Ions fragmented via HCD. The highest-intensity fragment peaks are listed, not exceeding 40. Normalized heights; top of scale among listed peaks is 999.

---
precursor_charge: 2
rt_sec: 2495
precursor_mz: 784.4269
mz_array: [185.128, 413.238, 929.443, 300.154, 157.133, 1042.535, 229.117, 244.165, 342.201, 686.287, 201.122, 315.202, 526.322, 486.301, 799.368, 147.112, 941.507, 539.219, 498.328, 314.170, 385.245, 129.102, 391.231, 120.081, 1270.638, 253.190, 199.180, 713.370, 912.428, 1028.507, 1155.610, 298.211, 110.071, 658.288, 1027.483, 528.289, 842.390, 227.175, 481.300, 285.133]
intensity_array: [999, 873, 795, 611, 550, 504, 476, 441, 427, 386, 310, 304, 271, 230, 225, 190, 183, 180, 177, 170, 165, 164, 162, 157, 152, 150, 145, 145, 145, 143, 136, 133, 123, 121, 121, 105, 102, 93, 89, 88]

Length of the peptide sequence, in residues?
14 residues long.

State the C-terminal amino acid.
It is lysine (K).

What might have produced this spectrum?
IALDLISEANHFPK (0.99)

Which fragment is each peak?
110.071: H immonium; 120.081: F immonium; 129.102: y1-H2O; 147.112: y1; 157.133: a2; 185.128: b2; 199.180: LI-CO internal; 201.122: IS internal; 227.175: LI internal; 229.117: LD internal; 244.165: y2; 285.133: HF internal; 298.211: b3; 300.154: ALD internal; 342.201: LDL internal; 385.245: a4; 391.231: y3; 413.238: b4; 498.328: a5; 526.322: b5; 528.289: y4; 713.370: y6; 929.443: y8; 1042.535: y9; 1155.610: y10; 1270.638: y11

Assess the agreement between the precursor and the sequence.
Error -0.9 ppm vs. calculated m/z 784.4276.

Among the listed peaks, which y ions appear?
y1, y2, y3, y4, y6, y8, y9, y10 and y11.

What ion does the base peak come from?
The peak at m/z 185.128 comes from b2, that is, the first 2 residues (IA), charge 1+.

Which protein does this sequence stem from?
Protein arginine N-methyltransferase 9 (PRMT9, Q6P2P2), residues 617 to 630.